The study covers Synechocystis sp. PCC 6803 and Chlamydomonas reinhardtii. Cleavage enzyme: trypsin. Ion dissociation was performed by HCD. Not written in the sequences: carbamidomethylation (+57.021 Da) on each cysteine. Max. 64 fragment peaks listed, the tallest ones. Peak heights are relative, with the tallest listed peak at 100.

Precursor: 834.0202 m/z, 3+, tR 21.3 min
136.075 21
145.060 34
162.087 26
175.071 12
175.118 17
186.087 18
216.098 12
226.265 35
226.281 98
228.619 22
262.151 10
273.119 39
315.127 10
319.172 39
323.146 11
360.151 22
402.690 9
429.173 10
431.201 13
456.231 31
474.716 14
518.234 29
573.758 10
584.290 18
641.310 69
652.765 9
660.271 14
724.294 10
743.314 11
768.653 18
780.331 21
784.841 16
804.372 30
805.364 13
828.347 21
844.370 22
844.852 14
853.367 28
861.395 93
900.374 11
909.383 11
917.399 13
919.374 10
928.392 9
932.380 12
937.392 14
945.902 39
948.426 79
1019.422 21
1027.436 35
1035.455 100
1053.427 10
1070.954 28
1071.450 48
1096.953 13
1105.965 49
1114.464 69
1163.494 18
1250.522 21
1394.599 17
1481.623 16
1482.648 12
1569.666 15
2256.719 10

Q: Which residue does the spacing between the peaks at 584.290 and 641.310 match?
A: That is a gap of 57.020, so it matches glycine (G) (residue mass 57.021).

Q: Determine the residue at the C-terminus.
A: R, arginine.

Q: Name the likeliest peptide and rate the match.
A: SGQSSYGQHSSGSSQSSGYGQHGSR (confidence 0.99)

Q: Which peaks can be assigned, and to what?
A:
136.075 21 Imm-Y
145.060 34 b2
162.087 26 none
175.071 12 internal SS
175.118 17 y1
186.087 18 internal GQ
216.098 12 internal QS
226.265 35 none
226.281 98 none
228.619 22 y4^2
262.151 10 y2
273.119 39 b3
315.127 10 none
319.172 39 y3
323.146 11 internal GQH
360.151 22 b4
402.690 9 y7^2
429.173 10 b5-H2O
431.201 13 y8^2
456.231 31 y4
474.716 14 y9^2
518.234 29 y10^2
573.758 10 none
584.290 18 y5
641.310 69 y6
652.765 9 none
660.271 14 b14-H2O^2
724.294 10 b15-H2O^2
743.314 11 y22^3
768.653 18 none
780.331 21 none
784.841 16 y16^2
804.372 30 y7
805.364 13 none
828.347 21 prec-NH3^3
844.370 22 y8-NH3
844.852 14 y17-NH3^2
853.367 28 y17^2
861.395 93 y8
900.374 11 none
909.383 11 none
917.399 13 y18^2
919.374 10 none
928.392 9 none
932.380 12 b9
937.392 14 y19-NH3^2
945.902 39 y19^2
948.426 79 y9
1019.422 21 b10
1027.436 35 y20^2
1035.455 100 y10
1053.427 10 none
1070.954 28 y21^2
1071.450 48 y21^2 iso1
1096.953 13 none
1105.965 49 y22-NH3^2
1114.464 69 y22^2
1163.494 18 none
1250.522 21 prec^2
1394.599 17 y14
1481.623 16 y15
1482.648 12 none
1569.666 15 none
2256.719 10 none